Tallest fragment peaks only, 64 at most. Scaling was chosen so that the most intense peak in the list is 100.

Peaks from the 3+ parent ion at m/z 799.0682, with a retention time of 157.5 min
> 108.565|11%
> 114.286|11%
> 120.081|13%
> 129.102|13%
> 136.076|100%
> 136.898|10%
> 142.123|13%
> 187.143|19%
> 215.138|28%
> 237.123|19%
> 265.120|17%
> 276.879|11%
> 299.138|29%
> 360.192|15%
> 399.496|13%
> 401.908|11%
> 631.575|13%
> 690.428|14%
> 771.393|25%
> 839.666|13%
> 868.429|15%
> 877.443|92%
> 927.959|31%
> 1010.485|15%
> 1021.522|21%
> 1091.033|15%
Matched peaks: 690.428 -> y6, 1021.522 -> y9, 771.393 -> y13^2+, 877.443 -> y15^2+, 927.959 -> y16^2+, 1091.033 -> y18^2+, 215.138 -> b2, 868.429 -> y15-18^2+, 360.192 -> b3-18, 187.143 -> a2, 237.123 -> internal TY-28, 265.120 -> internal TY, 120.081 -> Imm-F, 136.076 -> Imm-Y
Assignment: LTYYTPDYQTKDTDILAAFR
Match confidence: 0.90
Lower-ranked matches: none
Chemical formula: C110H163N25O35
Matched intensity: 72%
Cleavages seen: 6 of 19
Source protein: Ribulose bisphosphate carboxylase large chain (rbcL, P34915)
Position in protein: 22-41
Species: Physcomitrium patens
Stretches of unproven order: L1-T2, P6-D7, Y8-K11, D12-D14, I15-R20

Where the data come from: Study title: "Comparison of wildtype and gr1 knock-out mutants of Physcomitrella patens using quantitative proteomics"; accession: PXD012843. organism=Physcomitrium patens. The sample: material: protonema; treatment: high light; time: 1 h; mixed genotypes: wild type background (plastid roGFP2 sensor line) and gr1 knockout. Protease for the digest: trypsin. Spectra from Q Exactive, fragmentation method HCD.